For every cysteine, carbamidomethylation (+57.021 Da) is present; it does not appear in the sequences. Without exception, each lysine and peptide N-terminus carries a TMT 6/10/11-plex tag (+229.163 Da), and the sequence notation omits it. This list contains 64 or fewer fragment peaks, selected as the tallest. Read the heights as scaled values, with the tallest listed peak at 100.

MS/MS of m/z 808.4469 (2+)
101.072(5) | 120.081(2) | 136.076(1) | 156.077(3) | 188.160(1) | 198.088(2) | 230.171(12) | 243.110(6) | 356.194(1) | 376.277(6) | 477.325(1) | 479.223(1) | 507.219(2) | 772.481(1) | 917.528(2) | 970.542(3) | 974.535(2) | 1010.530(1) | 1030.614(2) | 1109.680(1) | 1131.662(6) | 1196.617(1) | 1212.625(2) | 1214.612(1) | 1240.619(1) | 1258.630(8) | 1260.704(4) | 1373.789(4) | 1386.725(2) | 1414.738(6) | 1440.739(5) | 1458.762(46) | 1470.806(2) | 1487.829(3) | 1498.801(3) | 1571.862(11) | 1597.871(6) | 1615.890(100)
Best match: DLGHPYAAGEK
Match confidence: weak
Peak labels: 136.076 -> imm. Y; 230.171 -> intact tag; 376.277 -> y1; 1212.625 -> a10; 1240.619 -> b10; 1615.890 -> parent

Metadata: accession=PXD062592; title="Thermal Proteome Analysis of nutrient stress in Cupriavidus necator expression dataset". The biological material was derived from Cupriavidus necator H16. Conditions of this sample: strain: H16; material: cells. Peptides were produced with trypsin as the protease. Spectra were acquired on Q Exactive. Fragments with a clear isotope pattern were recalculated as singly charged ions.